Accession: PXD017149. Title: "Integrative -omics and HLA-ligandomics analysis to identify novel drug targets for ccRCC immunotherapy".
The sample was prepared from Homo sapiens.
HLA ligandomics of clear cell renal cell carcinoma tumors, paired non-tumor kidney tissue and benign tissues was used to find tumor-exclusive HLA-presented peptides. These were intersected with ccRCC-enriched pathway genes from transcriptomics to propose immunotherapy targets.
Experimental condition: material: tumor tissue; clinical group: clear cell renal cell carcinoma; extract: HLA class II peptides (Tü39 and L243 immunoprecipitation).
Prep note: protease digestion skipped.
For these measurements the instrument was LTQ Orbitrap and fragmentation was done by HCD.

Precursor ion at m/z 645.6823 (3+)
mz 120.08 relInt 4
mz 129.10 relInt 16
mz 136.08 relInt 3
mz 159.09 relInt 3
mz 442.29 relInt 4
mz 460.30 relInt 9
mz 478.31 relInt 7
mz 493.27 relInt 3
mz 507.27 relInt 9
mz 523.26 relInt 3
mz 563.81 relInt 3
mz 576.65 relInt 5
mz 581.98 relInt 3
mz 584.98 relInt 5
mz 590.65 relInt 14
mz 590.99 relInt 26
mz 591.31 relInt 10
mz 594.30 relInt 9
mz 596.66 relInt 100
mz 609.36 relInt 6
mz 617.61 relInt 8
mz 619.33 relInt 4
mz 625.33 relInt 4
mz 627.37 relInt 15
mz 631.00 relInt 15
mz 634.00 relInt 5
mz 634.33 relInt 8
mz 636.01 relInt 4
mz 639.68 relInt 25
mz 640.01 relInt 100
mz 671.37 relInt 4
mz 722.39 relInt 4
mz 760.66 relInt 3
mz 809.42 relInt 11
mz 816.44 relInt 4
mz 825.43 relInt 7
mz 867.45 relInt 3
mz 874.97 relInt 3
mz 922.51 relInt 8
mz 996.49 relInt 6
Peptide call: ATNRRVWELSKANSRF, high
Monoisotopic mass: 1934.0235 Da
Intensity explained: 41%
Cleavages seen: 6 of 15
Protein: Antithrombin-III (SERPINC1, P01008)
Position in protein: 75-90
Species: Homo sapiens
Marked peaks:
prec-NH3^3	640.01
prec-H2O^3	639.68
y7	809.42
y5	594.30
b8^2	507.27
y8	922.51
b8-NH3	996.49
b11^2	671.37
y6	722.39
imm(F)	120.08
y13-NH3^2	816.44
y10^2	619.33
y4	523.26
imm(W)	159.09
b7-NH3	867.45
b9^2	563.81